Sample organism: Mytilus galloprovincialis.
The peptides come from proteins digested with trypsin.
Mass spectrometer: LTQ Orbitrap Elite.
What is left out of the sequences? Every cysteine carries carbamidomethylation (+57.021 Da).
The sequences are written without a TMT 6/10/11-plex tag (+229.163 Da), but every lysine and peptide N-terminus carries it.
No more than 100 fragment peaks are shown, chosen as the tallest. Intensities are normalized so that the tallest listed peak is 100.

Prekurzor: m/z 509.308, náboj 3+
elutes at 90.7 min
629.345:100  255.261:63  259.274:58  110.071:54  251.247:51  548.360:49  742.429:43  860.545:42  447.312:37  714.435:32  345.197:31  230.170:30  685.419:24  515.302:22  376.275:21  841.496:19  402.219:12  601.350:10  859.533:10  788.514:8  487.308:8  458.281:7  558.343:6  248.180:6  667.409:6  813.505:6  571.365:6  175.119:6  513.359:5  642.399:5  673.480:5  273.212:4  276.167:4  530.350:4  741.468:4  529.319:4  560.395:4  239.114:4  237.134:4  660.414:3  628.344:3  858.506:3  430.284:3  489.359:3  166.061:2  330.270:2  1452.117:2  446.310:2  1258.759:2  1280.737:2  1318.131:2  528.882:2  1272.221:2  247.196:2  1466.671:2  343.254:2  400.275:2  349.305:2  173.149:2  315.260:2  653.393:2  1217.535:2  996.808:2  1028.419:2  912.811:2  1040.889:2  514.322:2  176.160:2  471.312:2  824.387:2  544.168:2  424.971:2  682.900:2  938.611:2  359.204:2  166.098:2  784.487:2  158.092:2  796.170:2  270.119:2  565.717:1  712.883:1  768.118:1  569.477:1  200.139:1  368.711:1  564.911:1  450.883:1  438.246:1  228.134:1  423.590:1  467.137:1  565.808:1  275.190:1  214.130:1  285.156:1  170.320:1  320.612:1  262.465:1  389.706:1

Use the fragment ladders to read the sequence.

The precursor at m/z 509.308 with charge 3+ has a neutral mass of 1524.902 Da.

The y ions, taken from the C-terminus, build up from water plus a proton (19.018):
y1 376.275: +357.257 = K(+229.16)
y2 447.312: +71.037 = A
y3 548.360: +101.048 = T
y4 685.419: +137.059 = H
y5 784.487: +99.068 = V
MH+ minus the last y ion: 741.42 = an unassigned stretch

The b series is read from the N-terminus and starts from a proton (1.007):
b1 345.197: +344.190 = perhaps D, after taking off the terminal +229.16
b2 402.219: +57.022 = G
b3 515.302: +113.083 = L/I
b4 629.345: +114.043 = N
b5 742.429: +113.084 = L/I
b6 841.496: +99.067 = V

So far the sequence reads {344.190}GLNLVHTAK, with masses in place of the unread parts. Read L as L or I.

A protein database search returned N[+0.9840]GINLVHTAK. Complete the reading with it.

Gap 344.190 -> [+229.1629]-N[+0.9840] (344.190)
Total: 1524.903 Da calculated, 1524.902 Da from the precursor.

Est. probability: 99%
Fragment annotation:
110.071: imm(H)
200.139: int(IN-CO)
228.134: int(IN)
230.170: tag ion
237.134: int(VH)
239.114: int(HT)
285.156: int(GIN)
345.197: b(1)+
376.275: y(1)+
402.219: b(2)+
430.284: y(2)-NH3+
447.312: y(2)+
487.308: a(3)+
515.302: b(3)+
530.350: y(3)-H2O+
548.360: y(3)+
601.350: a(4)+
629.345: b(4)+
667.409: y(4)-H2O+
685.419: y(4)+
714.435: a(5)+
742.429: b(5)+
784.487: y(5)+
813.505: a(6)+
841.496: b(6)+